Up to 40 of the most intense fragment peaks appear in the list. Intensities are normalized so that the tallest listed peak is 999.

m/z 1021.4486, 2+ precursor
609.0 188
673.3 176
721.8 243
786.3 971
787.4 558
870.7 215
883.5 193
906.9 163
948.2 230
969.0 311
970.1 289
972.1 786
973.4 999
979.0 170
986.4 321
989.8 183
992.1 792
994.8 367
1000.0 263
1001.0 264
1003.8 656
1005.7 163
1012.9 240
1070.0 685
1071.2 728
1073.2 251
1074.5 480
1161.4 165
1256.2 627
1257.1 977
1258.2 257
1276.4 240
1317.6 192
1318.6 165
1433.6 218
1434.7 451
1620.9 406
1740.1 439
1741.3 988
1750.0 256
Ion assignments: b5 = 786.3, b6 = 972.1, y10 = 1070.0, y11 = 1256.2, b5 isotope = 787.4, y9 = 969.0, b7 = 1073.2, b11 = 1433.6, y5 = 609.0, b4 = 673.3
Assignment: [TMT6plex]-DNLTLWTSDSAGEEC[Carbamidomethyl]D - possible, 45% / another sequence or form - possible, 55%

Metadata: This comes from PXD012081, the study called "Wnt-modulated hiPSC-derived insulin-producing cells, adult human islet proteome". The sample under study is from Homo sapiens. Experimental condition: run type: fraction series; material: hiPSC-derived pancreatic endocrine cells and adult pancreatic islets (mixed in TMT pool); extract: basic pH reversed-phase peptide fraction. Proteins were cut into peptides with trypsin. Note that the data were acquired on Orbitrap Fusion with CID fragmentation. Fragment tolerance: 0.5 m/z.